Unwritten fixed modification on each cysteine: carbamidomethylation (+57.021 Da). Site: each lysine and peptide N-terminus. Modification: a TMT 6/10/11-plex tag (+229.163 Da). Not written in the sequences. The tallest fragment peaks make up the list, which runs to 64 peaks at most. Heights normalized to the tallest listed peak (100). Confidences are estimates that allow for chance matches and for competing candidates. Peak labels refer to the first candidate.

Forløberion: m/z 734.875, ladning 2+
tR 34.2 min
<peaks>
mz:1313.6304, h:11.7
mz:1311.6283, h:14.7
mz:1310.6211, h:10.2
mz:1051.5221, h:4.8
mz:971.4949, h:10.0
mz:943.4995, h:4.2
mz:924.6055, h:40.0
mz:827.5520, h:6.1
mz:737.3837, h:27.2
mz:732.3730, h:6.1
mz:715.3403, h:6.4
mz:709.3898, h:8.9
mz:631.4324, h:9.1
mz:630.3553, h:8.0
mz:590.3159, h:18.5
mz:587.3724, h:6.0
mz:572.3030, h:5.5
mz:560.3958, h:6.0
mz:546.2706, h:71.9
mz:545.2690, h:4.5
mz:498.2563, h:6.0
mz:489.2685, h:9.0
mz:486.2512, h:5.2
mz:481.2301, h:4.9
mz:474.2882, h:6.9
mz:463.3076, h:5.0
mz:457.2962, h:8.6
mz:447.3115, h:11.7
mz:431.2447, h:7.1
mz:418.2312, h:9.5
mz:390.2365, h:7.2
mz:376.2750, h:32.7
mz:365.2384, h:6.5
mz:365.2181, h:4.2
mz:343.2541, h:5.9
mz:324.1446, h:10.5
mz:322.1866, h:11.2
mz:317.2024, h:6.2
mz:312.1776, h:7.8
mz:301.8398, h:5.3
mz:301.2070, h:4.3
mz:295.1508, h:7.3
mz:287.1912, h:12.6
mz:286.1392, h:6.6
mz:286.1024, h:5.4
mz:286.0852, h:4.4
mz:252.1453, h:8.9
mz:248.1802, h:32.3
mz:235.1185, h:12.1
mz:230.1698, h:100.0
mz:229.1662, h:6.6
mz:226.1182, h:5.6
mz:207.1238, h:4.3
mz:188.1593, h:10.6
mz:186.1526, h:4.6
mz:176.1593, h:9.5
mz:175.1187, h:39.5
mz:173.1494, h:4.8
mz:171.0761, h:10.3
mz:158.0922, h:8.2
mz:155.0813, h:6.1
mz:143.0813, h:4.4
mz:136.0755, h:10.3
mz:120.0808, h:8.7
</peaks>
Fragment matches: {"120.0808": "F immonium", "158.0922": "y1-NH3", "175.1187": "y1", "230.1698": "whole tag", "287.1912": "b1", "295.1508": "y2-NH3", "312.1776": "y2", "390.2365": "a2", "418.2312": "b2", "481.2301": "y3-NH3", "486.2512": "b7^2+", "489.2685": "b3", "498.2563": "y3", "572.3030": "b4-H2O", "590.3159": "b4", "709.3898": "a5", "715.3403": "y5-NH3", "732.3730": "y5", "737.3837": "b5", "943.4995": "a7", "971.4949": "b7", "1051.5221": "y8"}
Candidate: GMATFPHWHR
Probability correct: 99%
Runners-up: none in contention
Chemical formula: C65[13C]4H98N19[15N]O14S | Calculated mass: 1467.7397 Da | Specificity: one end was not made by the enzyme | Residues the ladder does not order: P6-H7

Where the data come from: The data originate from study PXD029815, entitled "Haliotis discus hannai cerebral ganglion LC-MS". Taxon: Haliotis discus hannai. Recorded for this sample: run type: fraction series; material: cerebral ganglion; time of day: 00:00 (group D) and 12:00 (group L) mixed in TMT set. The protease used was trypsin. The spectra come from LTQ FT, and fragmentation was by HCD.